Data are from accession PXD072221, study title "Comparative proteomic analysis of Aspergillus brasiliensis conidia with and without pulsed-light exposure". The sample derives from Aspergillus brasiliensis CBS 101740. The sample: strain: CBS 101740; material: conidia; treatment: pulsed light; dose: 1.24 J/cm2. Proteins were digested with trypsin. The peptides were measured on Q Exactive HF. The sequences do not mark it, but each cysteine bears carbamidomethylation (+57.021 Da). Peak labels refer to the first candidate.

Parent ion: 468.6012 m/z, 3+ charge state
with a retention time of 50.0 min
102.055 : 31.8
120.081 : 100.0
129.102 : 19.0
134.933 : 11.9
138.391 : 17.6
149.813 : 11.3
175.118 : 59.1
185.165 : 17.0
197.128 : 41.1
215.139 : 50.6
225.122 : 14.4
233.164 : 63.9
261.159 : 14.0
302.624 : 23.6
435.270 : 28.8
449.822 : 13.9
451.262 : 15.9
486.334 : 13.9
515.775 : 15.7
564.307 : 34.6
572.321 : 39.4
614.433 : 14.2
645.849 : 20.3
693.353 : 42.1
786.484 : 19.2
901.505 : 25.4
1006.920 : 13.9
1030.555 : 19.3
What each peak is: {"y_1 +R": 175.12, "y_4 +VVL": 486.33, "y_5 +K": 614.43, "y_7 +GD": 786.48, "y_8 +D": 901.51, "y_8(2+)": 451.26, "y_9 +E": 1030.56, "y_9(2+)": 515.78, "y_10(2+) +L": 572.32, "y_11(2+) +F": 645.85, "b_2 +IF": 261.16, "a_2": 233.16, "E immonium": 102.06, "F immonium": 120.08}
Best match: IFLEDGDKVVLR [almost certain]
Chemical formula: C64H106N16O19; Calculated monoisotopic mass: 1402.7820 Da; Precursor error: -0.2 ppm; Explained intensity: 57%; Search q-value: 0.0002; Taxon: Aspergillus brasiliensis; Precursor neutral mass: 1402.782 Da; Order taken from the database: G6-D7, V9-L11